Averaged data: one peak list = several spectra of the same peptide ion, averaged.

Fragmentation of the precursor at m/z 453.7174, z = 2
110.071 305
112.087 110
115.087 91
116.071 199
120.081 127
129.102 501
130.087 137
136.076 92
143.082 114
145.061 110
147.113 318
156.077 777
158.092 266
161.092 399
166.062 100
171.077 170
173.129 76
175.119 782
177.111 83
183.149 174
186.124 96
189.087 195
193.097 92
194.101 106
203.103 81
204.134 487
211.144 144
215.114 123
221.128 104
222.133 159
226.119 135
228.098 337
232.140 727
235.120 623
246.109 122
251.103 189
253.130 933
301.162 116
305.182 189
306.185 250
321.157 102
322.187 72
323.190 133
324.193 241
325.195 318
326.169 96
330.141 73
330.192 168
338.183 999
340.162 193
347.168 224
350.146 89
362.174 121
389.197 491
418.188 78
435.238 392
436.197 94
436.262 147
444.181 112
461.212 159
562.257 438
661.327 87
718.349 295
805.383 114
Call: TSGVTNN(deam)GR
Probability correct: 99%
Chemical formula: C34H59N13O16
Theoretical neutral mass: 905.4203 Da
Intensity explained: 31%
Protein's organism: Escherichia coli
Residues whose order the peaks leave open: none
Marked peaks: 112.087 = imm(R-NH3), 158.092 = y1-NH3, 161.092 = a2, 171.077 = b2-H2O, 175.119 = y1, 189.087 = b2, 215.114 = y2-NH3, 228.098 = b3-H2O, 232.140 = y2, 246.109 = b3, 330.141 = y3-NH3, 347.168 = y3, 444.181 = y4-NH3, 461.212 = y4, 562.257 = y5, 661.327 = y6, 718.349 = y7, 805.383 = y8

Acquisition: Taxonomy: Escherichia coli. The data were collected using HCD fragmentation.